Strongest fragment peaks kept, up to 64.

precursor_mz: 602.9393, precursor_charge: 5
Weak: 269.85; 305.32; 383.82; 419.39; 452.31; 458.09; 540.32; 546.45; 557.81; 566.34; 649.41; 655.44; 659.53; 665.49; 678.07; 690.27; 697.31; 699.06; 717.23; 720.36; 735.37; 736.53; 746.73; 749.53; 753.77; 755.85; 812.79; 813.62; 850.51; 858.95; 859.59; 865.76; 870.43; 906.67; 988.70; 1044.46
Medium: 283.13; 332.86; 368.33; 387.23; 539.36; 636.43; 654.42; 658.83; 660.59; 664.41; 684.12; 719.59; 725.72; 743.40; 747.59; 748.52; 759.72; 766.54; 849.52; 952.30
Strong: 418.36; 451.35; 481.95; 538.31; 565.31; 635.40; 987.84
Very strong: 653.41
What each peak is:
y2++	269.85
y4++	383.82
b1	418.36
b1 isotope	419.39
y1	451.35
y1 isotope	452.31
b6++	481.95
y2	538.31
y2 isotope	539.36
b2	565.31
b2 isotope	566.34
y3	653.41
y3 isotope	654.42
b9++	660.59
b3	664.41
b3 isotope	665.49
b4	735.37
y4-H2O	748.52
y18+++	759.72
y4	766.54
b5	849.52
b5 isotope	850.51
b12++	858.95
b14++ or y15-NH3++	952.30
b15++	987.84
Candidate: [iTRAQ8plex]-IM[Oxidation]VANIEEVLQRGEALSALDSK[iTRAQ8plex] (99%)
Modifications: an iTRAQ 8-plex tag on the N-terminus, oxidation on M2 and an iTRAQ 8-plex tag on K22 | Theoretical neutral mass: 3009.6630 Da | Intensity explained: 58% | Backbone bonds with an ion: 13 of 21

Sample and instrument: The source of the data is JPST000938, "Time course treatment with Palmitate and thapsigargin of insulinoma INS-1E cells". The sample comes from Rattus rattus. Experimental condition: material: INS-1E insulinoma cells; strain: INS-1E. The protease here was trypsin. Fragmentation by CID; spectra measured on LTQ Orbitrap Velos. Fragment m/z values are accurate only to about 0.5.